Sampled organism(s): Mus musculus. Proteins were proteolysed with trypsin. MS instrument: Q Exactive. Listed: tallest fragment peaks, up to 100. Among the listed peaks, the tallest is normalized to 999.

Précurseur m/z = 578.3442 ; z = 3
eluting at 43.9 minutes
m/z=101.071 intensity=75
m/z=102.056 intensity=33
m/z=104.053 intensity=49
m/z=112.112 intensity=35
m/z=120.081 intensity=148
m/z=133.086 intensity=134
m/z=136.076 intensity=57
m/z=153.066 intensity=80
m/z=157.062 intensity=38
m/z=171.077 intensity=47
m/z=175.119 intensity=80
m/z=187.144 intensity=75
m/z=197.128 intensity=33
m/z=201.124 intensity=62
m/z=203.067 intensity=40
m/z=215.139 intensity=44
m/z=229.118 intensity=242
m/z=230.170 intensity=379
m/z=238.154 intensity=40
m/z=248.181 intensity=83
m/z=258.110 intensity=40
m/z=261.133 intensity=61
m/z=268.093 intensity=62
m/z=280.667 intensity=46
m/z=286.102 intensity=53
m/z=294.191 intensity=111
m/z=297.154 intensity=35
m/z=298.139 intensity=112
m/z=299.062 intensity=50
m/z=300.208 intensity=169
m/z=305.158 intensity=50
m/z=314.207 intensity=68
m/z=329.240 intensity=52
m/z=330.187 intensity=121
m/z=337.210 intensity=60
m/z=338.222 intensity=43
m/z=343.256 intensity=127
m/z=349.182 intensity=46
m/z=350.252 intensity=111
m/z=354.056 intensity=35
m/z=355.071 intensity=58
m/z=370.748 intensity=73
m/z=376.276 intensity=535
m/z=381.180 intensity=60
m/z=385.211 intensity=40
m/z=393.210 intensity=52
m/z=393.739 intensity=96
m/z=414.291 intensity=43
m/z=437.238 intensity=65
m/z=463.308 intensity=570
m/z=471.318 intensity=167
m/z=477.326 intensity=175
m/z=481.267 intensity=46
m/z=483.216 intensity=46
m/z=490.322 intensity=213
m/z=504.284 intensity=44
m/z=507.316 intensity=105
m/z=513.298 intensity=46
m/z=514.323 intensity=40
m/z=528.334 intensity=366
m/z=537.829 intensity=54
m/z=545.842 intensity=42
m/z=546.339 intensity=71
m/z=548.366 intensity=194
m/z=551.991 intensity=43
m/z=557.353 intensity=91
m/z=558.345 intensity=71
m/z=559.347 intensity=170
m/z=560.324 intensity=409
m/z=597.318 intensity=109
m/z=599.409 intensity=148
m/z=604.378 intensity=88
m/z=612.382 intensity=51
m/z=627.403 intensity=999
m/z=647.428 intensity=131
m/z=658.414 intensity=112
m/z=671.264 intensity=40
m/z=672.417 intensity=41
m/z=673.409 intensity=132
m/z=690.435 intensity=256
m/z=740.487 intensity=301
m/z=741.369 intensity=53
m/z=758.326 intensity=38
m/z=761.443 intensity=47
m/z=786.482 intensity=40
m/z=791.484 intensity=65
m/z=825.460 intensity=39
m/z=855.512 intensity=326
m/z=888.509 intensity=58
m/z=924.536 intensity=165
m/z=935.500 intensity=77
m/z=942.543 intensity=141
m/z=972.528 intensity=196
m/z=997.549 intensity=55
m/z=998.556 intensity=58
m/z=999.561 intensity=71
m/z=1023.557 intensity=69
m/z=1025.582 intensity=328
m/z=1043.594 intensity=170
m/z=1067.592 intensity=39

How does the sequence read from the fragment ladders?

The uncharged mass of the precursor at m/z 578.3442 (3+) is 1732.011 Da.

Here is the y series, read from the C-terminus and starting from water plus a proton (19.018):
y1 376.276: +357.258 = K(+229.16)
y2 463.308: +87.032 = S
y4 690.435: +227.127 = a gap (could be A + R, or L/I + N, or Q + V, in either order)
y5 791.484: +101.049 = T
MH+ minus the last y ion: 941.53 = a gap of unknown composition

Reading from the N-terminal end, the b series starts at a proton (1.007):
b1 343.256: +342.249 = L/I with the terminal +229.16
b2 471.318: +128.062 = Q
b3 528.334: +57.016 = G
b4 627.403: +99.069 = V
b5 740.487: +113.084 = L/I
b6 855.512: +115.025 = D
b7 942.543: +87.031 = S
b8 1043.594: +101.051 = T

These steps get as far as [+229.1629]-LQGVLDST<gap 227.127>SK[+229.1629], leaving the gaps open. Read L as L or I.

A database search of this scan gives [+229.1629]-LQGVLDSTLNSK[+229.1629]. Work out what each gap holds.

227.127 Da is LN, whose residues add up to 227.127.
Whole peptide: calculated 1732.014 Da, measured 1732.011.

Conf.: 0.99
Peak annotations:
m/z 101.071: immonium Q
m/z 187.144: internal-TL-CO
m/z 197.128: internal-TL-H2O
m/z 201.124: internal-LD-CO
m/z 203.067: internal-DS
m/z 215.139: internal-TL
m/z 229.118: internal-LD
m/z 230.170: whole tag
m/z 280.667: y3-NH3 2+
m/z 337.210: y4-NH3 2+
m/z 343.256: b1
m/z 376.276: y1
m/z 385.211: internal-GVLD
m/z 463.308: y2
m/z 471.318: b2
m/z 528.334: b3
m/z 560.324: y3-NH3
m/z 599.409: a4
m/z 627.403: b4
m/z 673.409: y4-NH3
m/z 690.435: y4
m/z 740.487: b5
m/z 791.484: y5
m/z 855.512: b6
m/z 924.536: b7-H2O
m/z 942.543: b7
m/z 1025.582: b8-H2O
m/z 1043.594: b8